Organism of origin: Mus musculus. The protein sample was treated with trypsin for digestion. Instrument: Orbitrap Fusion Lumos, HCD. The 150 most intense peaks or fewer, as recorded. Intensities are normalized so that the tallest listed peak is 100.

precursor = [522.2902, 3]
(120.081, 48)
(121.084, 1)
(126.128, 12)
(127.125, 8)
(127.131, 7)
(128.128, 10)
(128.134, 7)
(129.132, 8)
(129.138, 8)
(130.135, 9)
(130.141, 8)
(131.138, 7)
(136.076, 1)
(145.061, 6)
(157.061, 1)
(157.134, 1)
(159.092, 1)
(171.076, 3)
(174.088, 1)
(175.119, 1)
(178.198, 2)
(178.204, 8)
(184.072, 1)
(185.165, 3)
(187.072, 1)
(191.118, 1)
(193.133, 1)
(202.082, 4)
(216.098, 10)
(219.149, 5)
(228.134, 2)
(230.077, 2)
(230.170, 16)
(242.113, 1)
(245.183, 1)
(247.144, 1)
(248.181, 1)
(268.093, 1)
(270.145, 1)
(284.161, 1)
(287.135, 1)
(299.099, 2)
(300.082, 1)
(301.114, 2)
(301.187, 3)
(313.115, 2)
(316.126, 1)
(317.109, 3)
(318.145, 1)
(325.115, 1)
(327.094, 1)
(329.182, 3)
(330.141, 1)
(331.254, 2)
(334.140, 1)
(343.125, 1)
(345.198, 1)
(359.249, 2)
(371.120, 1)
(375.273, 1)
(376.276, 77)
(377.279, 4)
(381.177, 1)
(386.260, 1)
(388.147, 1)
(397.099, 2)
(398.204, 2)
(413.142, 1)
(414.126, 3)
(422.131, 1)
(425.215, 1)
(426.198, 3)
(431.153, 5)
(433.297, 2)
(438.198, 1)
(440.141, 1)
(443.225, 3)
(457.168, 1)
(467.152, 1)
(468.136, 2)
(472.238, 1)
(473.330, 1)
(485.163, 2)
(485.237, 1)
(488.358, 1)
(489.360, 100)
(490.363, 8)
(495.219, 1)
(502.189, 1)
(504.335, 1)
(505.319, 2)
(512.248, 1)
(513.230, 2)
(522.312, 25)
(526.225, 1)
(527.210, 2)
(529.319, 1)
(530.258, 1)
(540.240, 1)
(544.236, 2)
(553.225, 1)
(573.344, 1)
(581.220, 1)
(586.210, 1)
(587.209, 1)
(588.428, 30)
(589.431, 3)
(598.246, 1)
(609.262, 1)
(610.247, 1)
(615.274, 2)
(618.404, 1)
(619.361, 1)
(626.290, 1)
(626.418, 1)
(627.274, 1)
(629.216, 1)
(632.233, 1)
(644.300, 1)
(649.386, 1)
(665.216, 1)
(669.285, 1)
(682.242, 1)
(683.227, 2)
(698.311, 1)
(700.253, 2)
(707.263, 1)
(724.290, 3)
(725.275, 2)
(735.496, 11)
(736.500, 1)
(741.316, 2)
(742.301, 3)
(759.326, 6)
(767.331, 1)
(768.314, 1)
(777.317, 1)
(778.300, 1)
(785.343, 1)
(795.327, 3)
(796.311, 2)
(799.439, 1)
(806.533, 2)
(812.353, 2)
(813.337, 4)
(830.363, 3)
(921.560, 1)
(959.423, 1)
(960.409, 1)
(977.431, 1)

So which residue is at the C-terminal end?
K, that is, lysine.

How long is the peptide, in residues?
Peptide length = 13 residues.

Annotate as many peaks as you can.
{"376.276": "y1", "489.360": "y2", "245.183": "y2^2+", "588.428": "y3", "735.496": "y4", "806.533": "y5", "921.560": "y6", "145.061": "b2", "216.098": "b3", "329.182": "b4", "443.225": "b5", "530.258": "b6", "644.300": "b7", "759.326": "b8", "830.363": "b9", "977.431": "b10", "359.249": "y1-NH3", "425.215": "b5-H2O", "426.198": "b5-NH3", "512.248": "b6-H2O", "513.230": "b6-NH3", "626.290": "b7-H2O", "627.274": "b7-NH3", "741.316": "b8-H2O", "742.301": "b8-NH3", "812.353": "b9-H2O", "813.337": "b9-NH3", "959.423": "b10-H2O", "960.409": "b10-NH3", "301.187": "a4", "174.088": "int(NS-CO)", "184.072": "int(NS-H2O)", "187.072": "int(DA)", "202.082": "int(NS)", "219.149": "int(FV-CO)", "228.134": "int(LN)", "230.077": "int(ND)", "247.144": "int(FV)", "299.099": "int(SND-H2O)", "301.114": "int(NDA)", "316.126": "int(NSN)", "317.109": "int(SND)", "334.140": "int(DAF)", "388.147": "int(SNDA)", "431.153": "int(NSND)", "120.081": "imm. F", "230.170": "intact tag", "126.128": "tag reporter", "127.125": "tag reporter", "127.131": "tag reporter", "128.128": "tag reporter", "128.134": "tag reporter", "129.132": "tag reporter", "129.138": "tag reporter", "130.135": "tag reporter", "130.141": "tag reporter", "131.138": "tag reporter", "121.084": "imm. F iso1", "377.279": "y1 iso1", "490.363": "y2 iso1", "589.431": "y3 iso1", "736.500": "y4 iso1"}

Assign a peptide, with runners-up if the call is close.
SGALNSNDAFVLK[TMT6plex]
Confidence: very high